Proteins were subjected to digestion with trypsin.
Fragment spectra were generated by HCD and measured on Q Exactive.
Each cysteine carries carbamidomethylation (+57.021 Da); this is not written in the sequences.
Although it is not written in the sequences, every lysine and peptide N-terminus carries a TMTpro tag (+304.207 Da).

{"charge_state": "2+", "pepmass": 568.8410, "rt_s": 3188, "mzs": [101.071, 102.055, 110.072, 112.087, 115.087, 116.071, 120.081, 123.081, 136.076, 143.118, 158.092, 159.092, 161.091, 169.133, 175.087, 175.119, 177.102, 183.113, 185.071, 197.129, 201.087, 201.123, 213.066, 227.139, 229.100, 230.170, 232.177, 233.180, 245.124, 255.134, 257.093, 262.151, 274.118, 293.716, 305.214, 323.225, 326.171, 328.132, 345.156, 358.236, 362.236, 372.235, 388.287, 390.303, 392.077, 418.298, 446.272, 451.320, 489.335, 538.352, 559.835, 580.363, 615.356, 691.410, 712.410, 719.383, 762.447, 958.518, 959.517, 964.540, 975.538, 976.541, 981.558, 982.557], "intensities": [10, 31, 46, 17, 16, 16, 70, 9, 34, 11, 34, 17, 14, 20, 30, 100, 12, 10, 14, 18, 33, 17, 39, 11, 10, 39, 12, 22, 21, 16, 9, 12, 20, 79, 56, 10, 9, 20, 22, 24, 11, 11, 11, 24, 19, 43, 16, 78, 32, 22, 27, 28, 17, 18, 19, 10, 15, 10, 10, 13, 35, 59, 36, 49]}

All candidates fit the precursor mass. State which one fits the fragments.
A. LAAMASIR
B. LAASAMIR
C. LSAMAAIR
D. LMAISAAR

Option A, LAAMASIR. b and y ions that find a matching peak: 7 for A, 4 for B, 3 for C and 3 for D.

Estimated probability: 90%
Ions assigned:
112.087: immonium R-NH3
158.092: y1-NH3
175.119: y1
305.214: intact tag
390.303: a1
418.298: b1
446.272: y4
489.335: b2
559.835: p-H2O^2
691.410: b4
719.383: y7
762.447: b5